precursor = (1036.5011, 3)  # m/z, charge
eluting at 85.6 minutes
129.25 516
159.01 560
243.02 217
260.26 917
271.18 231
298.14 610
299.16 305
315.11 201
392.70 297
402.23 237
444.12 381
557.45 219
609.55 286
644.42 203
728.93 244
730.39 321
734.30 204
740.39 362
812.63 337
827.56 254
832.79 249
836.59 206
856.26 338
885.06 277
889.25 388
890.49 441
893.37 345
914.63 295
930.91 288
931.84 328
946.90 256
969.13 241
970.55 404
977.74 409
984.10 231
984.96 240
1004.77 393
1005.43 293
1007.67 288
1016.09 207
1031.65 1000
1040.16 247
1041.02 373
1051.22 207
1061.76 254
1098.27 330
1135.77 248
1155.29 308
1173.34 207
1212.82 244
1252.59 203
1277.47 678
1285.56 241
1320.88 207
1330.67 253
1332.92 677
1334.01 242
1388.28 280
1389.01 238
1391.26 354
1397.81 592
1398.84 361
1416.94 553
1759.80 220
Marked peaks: 260.26 -> y2, 1135.77 -> y10, 1040.16 -> y19^2+, 1155.29 -> y21^2+, 1332.92 -> y24^2+, 931.84 -> y25^3+, 315.11 -> b2, 444.12 -> b3, 557.45 -> b4, 914.63 -> b7, 609.55 -> b10^2+, 1330.67 -> b11, 730.39 -> b12^2+, 930.91 -> b16^2+, 1388.28 -> y25-18^2+, 298.14 -> b2-17, 889.25 -> y16^2+ or y24^3+, 159.01 -> imm(W)
Candidate peptides:
* WKEIELDDGMIEVDDAIDANGKQFDLK (90%)
Formula: C136H211N33O48S
Explained intensity: 32%
Bonds covered: 12 of 26
Protein's organism: Methylorubrum extorquens
Observed mass: 3106.481 Da
Residues whose order the peaks leave open: W1-K2, E5-L6, G9-M10, V13-A16, D18-D25, L26-K27

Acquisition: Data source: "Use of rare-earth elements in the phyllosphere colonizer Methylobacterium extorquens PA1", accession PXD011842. The sample material stems from Methylorubrum extorquens PA1. Sample conditions: strain: PA1; material: bacterial cells. Peptides were produced with trypsin as the protease. Spectra were recorded on Orbitrap Fusion using HCD fragmentation. Fragment masses are of low resolution, good to about 0.5 m/z.